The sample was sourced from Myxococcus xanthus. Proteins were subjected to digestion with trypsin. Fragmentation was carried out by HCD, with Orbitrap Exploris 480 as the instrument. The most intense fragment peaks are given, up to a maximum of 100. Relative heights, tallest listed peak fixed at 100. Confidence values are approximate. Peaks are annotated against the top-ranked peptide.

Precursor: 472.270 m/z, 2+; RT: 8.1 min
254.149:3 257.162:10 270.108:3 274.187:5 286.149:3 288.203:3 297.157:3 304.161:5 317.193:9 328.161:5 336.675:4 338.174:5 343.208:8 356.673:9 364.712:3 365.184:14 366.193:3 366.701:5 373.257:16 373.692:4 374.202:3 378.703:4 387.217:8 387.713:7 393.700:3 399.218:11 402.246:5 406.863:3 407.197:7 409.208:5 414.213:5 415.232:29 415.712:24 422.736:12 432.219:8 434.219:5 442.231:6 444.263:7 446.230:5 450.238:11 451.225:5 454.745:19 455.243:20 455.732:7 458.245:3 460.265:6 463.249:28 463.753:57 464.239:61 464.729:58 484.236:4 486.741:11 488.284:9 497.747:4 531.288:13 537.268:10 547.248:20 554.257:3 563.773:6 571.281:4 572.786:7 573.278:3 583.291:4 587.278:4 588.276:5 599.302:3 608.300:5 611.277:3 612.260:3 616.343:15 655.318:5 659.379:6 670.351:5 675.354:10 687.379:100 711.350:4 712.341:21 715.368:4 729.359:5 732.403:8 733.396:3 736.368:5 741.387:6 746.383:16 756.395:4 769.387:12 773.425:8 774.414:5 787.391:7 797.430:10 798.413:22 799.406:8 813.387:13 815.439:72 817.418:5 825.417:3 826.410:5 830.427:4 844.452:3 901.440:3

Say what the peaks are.
274.187: y2 +VR, 373.257: y3 +V, 488.284: y4 +D, 616.343: y5 +Q, 687.379: y6 +A, 815.439: y7 +Q, 257.162: b2 +KQ, 571.281: b5 +AQD, 286.149: b5^2+, 670.351: b6 +V, 797.430: y7-H2O, 798.413: y7-NH3, 399.218: y7-H2O^2+, 554.257: b5-NH3, 463.753: prec-NH3^2+, 328.161: internal QAQ, 442.231: internal QDVV

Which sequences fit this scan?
{"KQAQDVVR": "high, 99%"}

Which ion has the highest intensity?
What appears at m/z 687.379 is y6, namely the last 6 residues (AQDVVR), charge 1+.